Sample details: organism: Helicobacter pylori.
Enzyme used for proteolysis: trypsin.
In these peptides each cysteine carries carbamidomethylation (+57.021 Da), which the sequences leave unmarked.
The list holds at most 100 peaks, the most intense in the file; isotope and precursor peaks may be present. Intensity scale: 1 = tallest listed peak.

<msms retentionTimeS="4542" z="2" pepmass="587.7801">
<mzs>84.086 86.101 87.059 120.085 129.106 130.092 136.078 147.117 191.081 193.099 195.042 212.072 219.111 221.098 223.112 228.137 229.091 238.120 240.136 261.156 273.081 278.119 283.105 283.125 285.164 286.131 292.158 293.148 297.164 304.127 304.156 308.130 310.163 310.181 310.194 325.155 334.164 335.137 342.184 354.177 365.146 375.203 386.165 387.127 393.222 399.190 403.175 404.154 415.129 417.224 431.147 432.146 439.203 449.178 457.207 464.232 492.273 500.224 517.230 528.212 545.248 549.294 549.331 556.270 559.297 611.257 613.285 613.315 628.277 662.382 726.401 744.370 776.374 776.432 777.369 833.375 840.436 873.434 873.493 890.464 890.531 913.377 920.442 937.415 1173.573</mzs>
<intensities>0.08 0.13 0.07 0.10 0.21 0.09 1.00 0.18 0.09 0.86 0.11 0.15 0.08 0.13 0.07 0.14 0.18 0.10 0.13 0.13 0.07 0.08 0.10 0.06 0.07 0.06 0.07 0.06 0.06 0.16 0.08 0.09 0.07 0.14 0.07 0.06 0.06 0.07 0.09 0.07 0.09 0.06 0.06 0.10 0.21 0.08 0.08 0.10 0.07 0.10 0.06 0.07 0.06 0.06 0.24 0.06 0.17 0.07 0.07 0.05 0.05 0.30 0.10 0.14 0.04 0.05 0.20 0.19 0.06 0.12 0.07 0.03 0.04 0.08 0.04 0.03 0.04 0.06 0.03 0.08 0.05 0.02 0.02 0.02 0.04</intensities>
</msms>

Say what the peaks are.
* 310.18 = y2 +YK
* 457.21 = y3 +M(ox)
* 556.27 = y4 +V
* 613.32 = y5 +G
* 726.40 = y6 +L
* 840.44 = y7 +N
* 335.14 = b3 +GYN
* 449.18 = b4 +N
* 293.15 = y2-NH3
* 439.20 = y3-H2O
* 776.43 = y7-CH4SO
* 432.15 = b4-NH3
* 545.25 = b5-NH3
* 193.10 = a2
* 136.08 = Y immonium

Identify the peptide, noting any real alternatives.
GYNNLGVM(ox)YK
Reliability: 99%
Also possible: none found

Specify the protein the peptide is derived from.
beta-lactamase (BCM300_01451, A0A238GWY1, Helicobacter pylori), residues 100 to 109; it is shared, with other genes numbering 33.

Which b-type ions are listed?
b3 and b4.

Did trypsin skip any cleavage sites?
No site was missed.

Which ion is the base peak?
m/z 136.078 is Y immonium: the immonium ion of tyrosine.